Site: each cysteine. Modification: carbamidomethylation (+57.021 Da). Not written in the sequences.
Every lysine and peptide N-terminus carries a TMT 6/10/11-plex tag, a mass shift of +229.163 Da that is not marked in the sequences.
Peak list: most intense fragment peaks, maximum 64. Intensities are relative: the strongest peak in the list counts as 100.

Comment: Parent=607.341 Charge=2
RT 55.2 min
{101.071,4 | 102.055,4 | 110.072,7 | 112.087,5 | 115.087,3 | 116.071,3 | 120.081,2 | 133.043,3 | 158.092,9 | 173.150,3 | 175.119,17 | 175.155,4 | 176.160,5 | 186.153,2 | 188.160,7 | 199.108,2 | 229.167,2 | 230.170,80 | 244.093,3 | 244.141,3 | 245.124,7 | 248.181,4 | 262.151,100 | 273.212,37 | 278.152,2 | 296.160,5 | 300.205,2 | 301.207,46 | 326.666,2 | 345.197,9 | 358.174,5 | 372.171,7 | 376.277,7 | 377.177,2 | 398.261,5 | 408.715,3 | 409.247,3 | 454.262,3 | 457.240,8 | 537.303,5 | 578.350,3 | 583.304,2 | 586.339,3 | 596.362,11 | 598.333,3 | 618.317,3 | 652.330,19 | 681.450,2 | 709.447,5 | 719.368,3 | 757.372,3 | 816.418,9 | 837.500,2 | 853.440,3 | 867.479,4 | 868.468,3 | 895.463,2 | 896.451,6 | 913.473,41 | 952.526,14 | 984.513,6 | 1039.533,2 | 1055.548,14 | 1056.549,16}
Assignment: APPTLQDSR
Estimated confidence: 0.99
PTMs: only the fixed ones; Formula: C49[13C]4H89N14[15N]O17; Share of listed intensity explained: 77%; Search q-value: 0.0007; Precursor neutral mass: 1212.667 Da; Order not fixed by the main ion series: none
Marked peaks: 175.119 y1 +R, 262.151 y2 +S, 377.177 y3 +D, 618.317 y5 +LQ, 719.368 y6 +T, 816.418 y7 +P, 408.715 y7 2+, 913.473 y8 +P, 457.240 y8 2+, 301.207 b1 +A, 398.261 b2 +P, 596.362 b4 +PT, 709.447 b5 +L, 837.500 b6 +Q, 952.526 b7 +D, 158.092 y1-NH3, 244.141 y2-H2O, 245.124 y2-NH3, 895.463 y8-H2O, 896.451 y8-NH3, 578.350 b4-H2O, 273.212 a1, 681.450 a5, 598.333 prec-H2O 2+, 199.108 PT internal, 244.093 QD internal, 278.152 PPT-H2O internal, 296.160 PPT internal, 409.247 PPTL internal, 537.303 PPTLQ internal, 652.330 PPTLQD internal, 101.071 immonium Q, 112.087 immonium R-NH3, 230.170 whole tag

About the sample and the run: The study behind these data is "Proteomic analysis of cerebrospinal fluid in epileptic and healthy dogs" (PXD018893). The sample material stems from Canis lupus familiaris. Cerebrospinal fluid proteomes of healthy dogs, dogs with idiopathic epilepsy with or without antiepileptic medication, and dogs with seizures due to structural brain abnormalities were compared. Individual samples were TMT-labelled and multiplexed with a pooled internal standard. The sample: material: cerebrospinal fluid. Protease: trypsin. The mass spectrometer was Q Exactive Plus.